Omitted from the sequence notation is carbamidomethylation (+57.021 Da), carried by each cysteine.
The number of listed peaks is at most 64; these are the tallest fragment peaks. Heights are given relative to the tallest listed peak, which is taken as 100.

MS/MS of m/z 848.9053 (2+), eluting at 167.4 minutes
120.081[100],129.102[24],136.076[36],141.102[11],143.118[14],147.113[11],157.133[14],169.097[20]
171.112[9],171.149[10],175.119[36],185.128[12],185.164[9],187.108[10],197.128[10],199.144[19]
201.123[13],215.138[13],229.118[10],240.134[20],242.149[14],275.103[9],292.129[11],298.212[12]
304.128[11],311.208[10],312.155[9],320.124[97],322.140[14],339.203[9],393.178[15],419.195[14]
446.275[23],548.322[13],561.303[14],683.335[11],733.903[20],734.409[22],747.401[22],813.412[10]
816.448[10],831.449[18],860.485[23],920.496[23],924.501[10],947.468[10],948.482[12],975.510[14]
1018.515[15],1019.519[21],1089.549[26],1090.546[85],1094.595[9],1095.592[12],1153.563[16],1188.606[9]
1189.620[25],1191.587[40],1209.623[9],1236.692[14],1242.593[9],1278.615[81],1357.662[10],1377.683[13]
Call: DGFVSTN(deam)DLSVDGLTR 0.98
Modified residues: deamidation on N7 | Molecular formula: C71H113N19O29 | Theoretical neutral mass: 1695.7952 Da | Precursor mass error: +0.5 ppm | Backbone bonds with an ion: 10 of 15 | Stretches of unproven order: D1-F3, S10-V11, G13-T15
Peak labels: 120.08 immonium F; 320.12 b3; 1090.55 y10; 1278.62 y12; 1191.59 y11; 175.12 y1; 446.28 y4; 860.49 y8; 747.40 y7; 169.10 internal VS-H2O; 419.20 b4; 561.30 y5; 143.12 internal GL-CO; 975.51 y9; 1377.68 y13; 215.14 internal LT; 201.12 internal LS; 292.13 a3; 197.13 internal LT-H2O; 187.11 internal VS; 229.12 internal DL; 171.11 internal GL

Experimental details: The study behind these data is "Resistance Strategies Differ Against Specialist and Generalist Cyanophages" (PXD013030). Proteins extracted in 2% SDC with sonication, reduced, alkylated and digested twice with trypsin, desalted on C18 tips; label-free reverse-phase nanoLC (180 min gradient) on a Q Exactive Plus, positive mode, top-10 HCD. The sample: organism: Synechococcus; treatment: cyanophage infection. Digestion: trypsin. Fragmentation = HCD.